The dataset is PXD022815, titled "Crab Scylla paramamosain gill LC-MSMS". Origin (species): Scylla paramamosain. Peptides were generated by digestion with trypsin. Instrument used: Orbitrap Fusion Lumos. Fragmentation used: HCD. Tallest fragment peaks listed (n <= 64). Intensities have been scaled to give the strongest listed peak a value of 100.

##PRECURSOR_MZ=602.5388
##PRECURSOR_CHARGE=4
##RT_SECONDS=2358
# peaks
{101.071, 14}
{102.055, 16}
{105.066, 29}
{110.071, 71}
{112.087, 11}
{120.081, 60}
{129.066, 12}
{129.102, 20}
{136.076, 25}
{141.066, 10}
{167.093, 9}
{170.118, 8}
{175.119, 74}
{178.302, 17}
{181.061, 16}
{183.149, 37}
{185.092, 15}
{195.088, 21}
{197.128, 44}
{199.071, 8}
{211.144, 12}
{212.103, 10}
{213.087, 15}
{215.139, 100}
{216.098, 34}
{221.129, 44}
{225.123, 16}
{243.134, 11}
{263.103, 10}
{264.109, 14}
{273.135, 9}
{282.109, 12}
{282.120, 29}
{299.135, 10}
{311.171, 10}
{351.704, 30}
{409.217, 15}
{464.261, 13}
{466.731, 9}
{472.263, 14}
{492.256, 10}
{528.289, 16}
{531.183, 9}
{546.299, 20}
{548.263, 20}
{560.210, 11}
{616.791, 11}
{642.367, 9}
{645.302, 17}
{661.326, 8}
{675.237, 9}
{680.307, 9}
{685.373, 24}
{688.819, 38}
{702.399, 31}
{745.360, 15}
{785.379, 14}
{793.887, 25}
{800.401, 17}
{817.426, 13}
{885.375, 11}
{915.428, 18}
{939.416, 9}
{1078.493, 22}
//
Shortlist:
1) ELSQTFDPLSGHYDDGGVSARR - firm
Modified residues: none | Formula: C102H155N31O37 | Calculated monoisotopic mass: 2406.1200 Da | Mass error: +2.5 ppm | Measured neutral mass: 2406.126 Da
Peak assignments: 215.14 -> a2, 175.12 -> y1, 110.07 -> immonium H, 120.08 -> immonium F, 688.82 -> y13++, 183.15 -> PL-CO internal, 216.10 -> SQ internal, 702.40 -> y7, 351.70 -> y7++, 282.12 -> SGH internal, 793.89 -> y15++, 136.08 -> immonium Y, 685.37 -> y7-NH3, 1078.49 -> y10-NH3, 195.09 -> GH internal, 548.26 -> y10++, 915.43 -> y9-NH3, 800.40 -> y8-NH3, 645.30 -> y12++, 225.12 -> b2-H2O, 102.06 -> a1, 185.09 -> DP-CO internal, 213.09 -> DP internal, 745.36 -> y14++, 409.22 -> y8++, 785.38 -> y15-NH3++, 101.07 -> immonium Q, 264.11 -> SGH-H2O internal, 472.26 -> y4-NH3, 817.43 -> y8, 211.14 -> PL internal, 243.13 -> b2, 616.79 -> y11++, 112.09 -> immonium R-NH3, 492.26 -> PLSGH internal, 263.10 -> FD internal, 531.18 -> HYDD internal, 680.31 -> y13-NH3++, 466.73 -> y9++, 167.09 -> GH-CO internal